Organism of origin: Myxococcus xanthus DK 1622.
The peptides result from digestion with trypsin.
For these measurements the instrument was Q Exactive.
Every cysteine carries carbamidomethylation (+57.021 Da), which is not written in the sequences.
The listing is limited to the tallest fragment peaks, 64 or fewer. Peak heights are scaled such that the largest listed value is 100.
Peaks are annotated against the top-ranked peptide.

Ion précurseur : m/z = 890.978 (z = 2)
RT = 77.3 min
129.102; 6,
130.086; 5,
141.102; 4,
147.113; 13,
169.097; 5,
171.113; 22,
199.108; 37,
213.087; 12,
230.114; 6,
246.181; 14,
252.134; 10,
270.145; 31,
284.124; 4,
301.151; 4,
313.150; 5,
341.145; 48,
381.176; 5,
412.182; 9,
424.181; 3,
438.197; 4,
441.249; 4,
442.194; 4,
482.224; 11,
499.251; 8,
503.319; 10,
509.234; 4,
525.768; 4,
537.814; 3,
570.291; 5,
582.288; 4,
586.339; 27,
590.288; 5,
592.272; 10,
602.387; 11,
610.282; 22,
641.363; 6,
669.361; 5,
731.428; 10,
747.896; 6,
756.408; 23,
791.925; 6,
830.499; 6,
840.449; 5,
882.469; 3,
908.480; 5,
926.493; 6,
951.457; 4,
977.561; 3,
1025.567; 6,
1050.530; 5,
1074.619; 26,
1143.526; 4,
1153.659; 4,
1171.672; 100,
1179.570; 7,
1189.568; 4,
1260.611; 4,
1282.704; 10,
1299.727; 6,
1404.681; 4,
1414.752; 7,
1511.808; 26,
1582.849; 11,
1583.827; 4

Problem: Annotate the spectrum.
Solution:
m/z 129.102: y1-18
m/z 130.086: y1-17
m/z 141.102: int. PA-28
m/z 147.113: y1
m/z 169.097: int. PA
m/z 171.113: a2
m/z 199.108: b2
m/z 213.087: int. PD
m/z 246.181: y2
m/z 252.134: b3-18
m/z 270.145: b3
m/z 284.124: int. APD
m/z 341.145: int. PDQ
m/z 381.176: int. PAPD
m/z 412.182: int. APDQ
m/z 438.197: int. PDQP
m/z 441.249: int. PPFV
m/z 482.224: b5
m/z 503.319: y5
m/z 509.234: int. PAPDQ
m/z 537.814: y10^2
m/z 570.291: int. PPFVE
m/z 582.288: a6
m/z 586.339: y11^2
m/z 592.272: b6-18
m/z 602.387: y6
m/z 610.282: b6
m/z 641.363: y12-18^2
m/z 669.361: int. PPFVEV
m/z 731.428: y7
m/z 747.896: y14-17^2
m/z 756.408: y14^2
m/z 791.925: y15^2
m/z 830.499: y8
m/z 840.449: y16^2
m/z 882.469: precursor-17^2
m/z 951.457: b9
m/z 977.561: y9
m/z 1050.530: b10
m/z 1074.619: y10
m/z 1153.659: y11-18
m/z 1171.672: y11
m/z 1179.570: b11
m/z 1282.704: y12-17
m/z 1299.727: y12
m/z 1404.681: b14-18
m/z 1414.752: y13
m/z 1511.808: y14
m/z 1582.849: y15

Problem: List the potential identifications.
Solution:
1) TPAPDQPPFVEVGSIVK (99%)